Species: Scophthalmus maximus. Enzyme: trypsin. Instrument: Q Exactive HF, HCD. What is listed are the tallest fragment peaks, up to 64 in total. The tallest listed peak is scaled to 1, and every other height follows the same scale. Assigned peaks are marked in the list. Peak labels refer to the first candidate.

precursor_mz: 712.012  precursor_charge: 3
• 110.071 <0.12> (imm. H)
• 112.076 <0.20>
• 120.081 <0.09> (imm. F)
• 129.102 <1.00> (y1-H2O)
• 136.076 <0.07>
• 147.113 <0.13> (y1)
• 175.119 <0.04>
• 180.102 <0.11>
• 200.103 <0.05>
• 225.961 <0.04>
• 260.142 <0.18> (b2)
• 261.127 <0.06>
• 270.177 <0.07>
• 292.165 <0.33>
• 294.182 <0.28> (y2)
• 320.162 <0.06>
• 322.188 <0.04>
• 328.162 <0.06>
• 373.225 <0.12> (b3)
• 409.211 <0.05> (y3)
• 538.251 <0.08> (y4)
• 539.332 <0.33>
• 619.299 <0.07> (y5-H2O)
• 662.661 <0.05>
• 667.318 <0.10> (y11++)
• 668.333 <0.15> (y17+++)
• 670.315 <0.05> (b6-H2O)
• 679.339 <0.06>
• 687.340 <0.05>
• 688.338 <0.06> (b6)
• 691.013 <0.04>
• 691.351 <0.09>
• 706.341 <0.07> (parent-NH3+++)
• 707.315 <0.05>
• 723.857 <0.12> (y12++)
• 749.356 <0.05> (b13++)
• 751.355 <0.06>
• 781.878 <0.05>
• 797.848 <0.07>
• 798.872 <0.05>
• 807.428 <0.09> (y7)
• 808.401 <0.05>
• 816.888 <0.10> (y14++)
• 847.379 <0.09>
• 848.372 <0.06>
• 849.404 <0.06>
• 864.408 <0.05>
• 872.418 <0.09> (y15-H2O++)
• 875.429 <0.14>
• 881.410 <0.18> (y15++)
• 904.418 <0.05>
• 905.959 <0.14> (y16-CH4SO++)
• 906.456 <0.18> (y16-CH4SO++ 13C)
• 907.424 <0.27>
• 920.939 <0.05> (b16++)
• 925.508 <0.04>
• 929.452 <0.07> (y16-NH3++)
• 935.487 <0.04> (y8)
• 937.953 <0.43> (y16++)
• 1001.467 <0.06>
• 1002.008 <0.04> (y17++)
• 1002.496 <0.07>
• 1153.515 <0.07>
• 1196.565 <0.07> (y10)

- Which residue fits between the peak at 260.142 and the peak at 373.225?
  A difference of 113.083 is observed; it matches leucine or isoleucine (L/I), residue mass 113.084.

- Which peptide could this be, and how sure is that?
  MKLEADLHNM[+15.9949]QGLVEDFK
Estimated probability: 99%